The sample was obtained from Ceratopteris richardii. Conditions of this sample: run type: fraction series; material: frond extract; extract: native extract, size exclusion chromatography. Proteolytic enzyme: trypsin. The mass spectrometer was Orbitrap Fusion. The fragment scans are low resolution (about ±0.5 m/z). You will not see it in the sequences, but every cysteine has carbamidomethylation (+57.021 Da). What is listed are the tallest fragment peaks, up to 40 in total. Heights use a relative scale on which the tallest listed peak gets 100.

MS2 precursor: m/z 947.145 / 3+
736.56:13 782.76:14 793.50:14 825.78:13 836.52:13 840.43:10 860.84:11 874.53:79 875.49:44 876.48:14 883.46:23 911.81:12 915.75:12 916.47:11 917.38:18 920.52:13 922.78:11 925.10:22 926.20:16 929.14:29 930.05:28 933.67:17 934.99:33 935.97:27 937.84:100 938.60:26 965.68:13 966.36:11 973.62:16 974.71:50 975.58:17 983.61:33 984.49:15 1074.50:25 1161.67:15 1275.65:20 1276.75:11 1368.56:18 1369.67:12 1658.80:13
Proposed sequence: HCPEAVVNM[Oxidation]ISNPVNSTVPIAAEVFK
Confidence: 90%
Close rivals: n/a
Modifications: oxidation on M9; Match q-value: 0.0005; Source protein: Malate dehydrogenase (KP509_16G039200, A0A8T2SYX5); Species: Ceratopteris richardii; Precursor neutral mass: 2838.413 Da; Order not shown by the fragments: H1-N12, P13-V14, P19-K26
Peaks accounted for:
y14²⁺: 736.56
b14²⁺: 782.76
y15²⁺ or b7: 793.50
y8: 874.53
y8 13C: 875.49
b16²⁺: 883.46
b17-H2O²⁺: 925.10
y9: 973.62
b18-H2O²⁺: 974.71
b18²⁺: 983.61
y10: 1074.50
y11: 1161.67
y12: 1275.65
y12 13C: 1276.75
b12: 1368.56
b12 13C: 1369.67